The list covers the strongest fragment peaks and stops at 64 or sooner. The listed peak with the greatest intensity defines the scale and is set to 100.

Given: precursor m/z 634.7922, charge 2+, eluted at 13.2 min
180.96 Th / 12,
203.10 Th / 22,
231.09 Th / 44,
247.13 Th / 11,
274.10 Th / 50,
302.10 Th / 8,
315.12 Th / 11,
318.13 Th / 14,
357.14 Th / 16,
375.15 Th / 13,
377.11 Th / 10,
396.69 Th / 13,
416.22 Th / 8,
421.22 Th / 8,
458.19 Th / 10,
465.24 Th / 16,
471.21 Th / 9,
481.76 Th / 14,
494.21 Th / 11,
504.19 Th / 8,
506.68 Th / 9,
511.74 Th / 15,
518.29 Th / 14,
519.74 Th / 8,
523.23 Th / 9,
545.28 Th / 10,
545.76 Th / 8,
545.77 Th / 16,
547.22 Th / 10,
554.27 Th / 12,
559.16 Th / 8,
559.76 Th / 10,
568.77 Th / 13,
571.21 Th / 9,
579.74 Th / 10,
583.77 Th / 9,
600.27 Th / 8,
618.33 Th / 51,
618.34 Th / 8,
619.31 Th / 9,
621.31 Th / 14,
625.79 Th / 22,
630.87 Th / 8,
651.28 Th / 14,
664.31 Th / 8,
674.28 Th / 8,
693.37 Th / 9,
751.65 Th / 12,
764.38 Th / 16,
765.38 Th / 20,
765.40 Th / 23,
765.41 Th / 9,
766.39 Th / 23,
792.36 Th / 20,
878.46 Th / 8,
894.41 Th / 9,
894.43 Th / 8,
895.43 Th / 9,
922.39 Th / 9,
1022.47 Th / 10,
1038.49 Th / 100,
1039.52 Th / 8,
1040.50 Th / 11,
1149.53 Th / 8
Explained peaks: {"247.13": "y2", "618.33": "y5", "765.38": "y6", "894.43": "y7", "1038.49": "y9", "519.74": "y9^2", "231.09": "b2", "318.13": "b3", "375.15": "b4", "504.19": "b5", "894.41": "b8", "1022.47": "b9", "1149.53": "y10-H2O", "357.14": "b4-H2O", "559.76": "b10-NH3^2", "203.10": "a2", "625.79": "p-H2O^2", "895.43": "y7+i"}
Best hit: TESGEFSRQLD
Reliability: 99%
Not ruled out: none close
Modified residues: none; Molecular formula: C52H81N15O22; Precursor error: +1.4 ppm; Matched intensity: 41%; Backbone bonds with an ion: 7 of 10; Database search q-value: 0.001; Order taken from the database: T1-E2, S7-R8, L10-D11

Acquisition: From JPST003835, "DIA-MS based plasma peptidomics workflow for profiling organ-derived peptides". Taxon: Mus musculus. The sample: material: muscle; extract: endogenous peptide extract. Protease: none. Analysis was carried out on timsTOF HT.